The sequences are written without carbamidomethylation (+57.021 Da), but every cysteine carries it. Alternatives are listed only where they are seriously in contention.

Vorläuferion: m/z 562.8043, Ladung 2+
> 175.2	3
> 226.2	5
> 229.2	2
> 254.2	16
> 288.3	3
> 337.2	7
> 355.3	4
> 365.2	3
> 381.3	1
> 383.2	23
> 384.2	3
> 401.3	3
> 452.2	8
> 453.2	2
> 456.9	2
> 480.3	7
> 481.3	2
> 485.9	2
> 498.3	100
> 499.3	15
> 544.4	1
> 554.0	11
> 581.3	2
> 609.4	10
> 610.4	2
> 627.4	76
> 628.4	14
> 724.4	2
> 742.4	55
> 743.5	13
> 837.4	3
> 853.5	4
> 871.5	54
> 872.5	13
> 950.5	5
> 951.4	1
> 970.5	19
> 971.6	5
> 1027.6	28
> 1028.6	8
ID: PGVEDEPLLR (99%)
Modifications: none
Cleavages seen: 8 of 9
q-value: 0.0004
Observed mass: 1123.594 Da
Termini: one end was not made by the enzyme
Residues whose order the peaks leave open: E6-P7
Peak identities:
y1 175.2
a3 226.2
b3 254.2
y2 288.3
a4 355.3
b4-H2O 365.2
b4 383.2
y3 401.3
y4 or b5 498.3
prec-H2O^2+ 554.0
y5-H2O or b6-H2O 609.4
y5 627.4
y5 isotope 628.4
y6 742.4
y6 isotope 743.5
b8 837.4
y7-H2O 853.5
y7 871.5
y7 isotope 872.5
b9 950.5
b9 isotope 951.4
y8 970.5
y8 isotope 971.6
y9 1027.6
y9 isotope 1028.6

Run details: Sample conditions: run type: standard; material: synthetic tryptic peptide pool. The peptide ions were fragmented by CID; the mass spectrometer was Orbitrap Fusion ETD. MS2 resolution: low (0.5 m/z tolerance). Origin: chemical peptide synthesis.